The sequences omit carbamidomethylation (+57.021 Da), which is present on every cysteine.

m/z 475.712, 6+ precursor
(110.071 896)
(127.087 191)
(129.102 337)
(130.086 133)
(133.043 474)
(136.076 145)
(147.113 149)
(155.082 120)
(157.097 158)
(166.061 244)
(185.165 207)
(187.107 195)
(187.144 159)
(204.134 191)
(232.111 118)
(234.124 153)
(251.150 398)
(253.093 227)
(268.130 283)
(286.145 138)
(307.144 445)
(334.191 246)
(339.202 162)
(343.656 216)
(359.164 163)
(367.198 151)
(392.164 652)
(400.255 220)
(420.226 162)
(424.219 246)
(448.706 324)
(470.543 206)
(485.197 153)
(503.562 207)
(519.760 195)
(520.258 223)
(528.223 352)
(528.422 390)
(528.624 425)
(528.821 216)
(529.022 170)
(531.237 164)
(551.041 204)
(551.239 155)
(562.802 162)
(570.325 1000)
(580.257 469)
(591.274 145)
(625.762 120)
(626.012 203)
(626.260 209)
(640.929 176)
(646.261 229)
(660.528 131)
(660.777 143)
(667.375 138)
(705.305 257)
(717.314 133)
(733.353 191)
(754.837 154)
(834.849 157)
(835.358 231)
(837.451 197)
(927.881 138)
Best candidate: VIHDVCRN(deam)GECVNDRGSYHCICK (0.80) or something else (0.20)
Observed mass: 2848.228 Da
Assigned peaks:
m/z 110.071: Imm-H
m/z 129.102: y1-18
m/z 130.086: y1-17
m/z 133.043: Imm-C(cam)
m/z 136.076: Imm-Y
m/z 147.113: y1
m/z 185.165: a2
m/z 307.144: y2
m/z 359.164: y5^2
m/z 420.226: y3
m/z 470.543: y11^3
m/z 503.562: y12^3
m/z 531.237: int(DVCR)
m/z 580.257: y4
m/z 591.274: b10^2
m/z 705.305: y11^2
m/z 717.314: y5
m/z 754.837: y12^2
m/z 834.849: y13^2
m/z 835.358: b14^2
m/z 927.881: y15^2

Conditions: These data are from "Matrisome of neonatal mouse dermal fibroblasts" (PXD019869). Derived from Mus musculus. Experimental condition: material: extracellular matrix deposited by neonatal dermal fibroblasts; genotype: wild type; extract: decellularized matrix, urea solubilized, deglycosylated, Lys-C/trypsin digest. Protease used: trypsin. Spectrometer: LTQ Orbitrap Velos.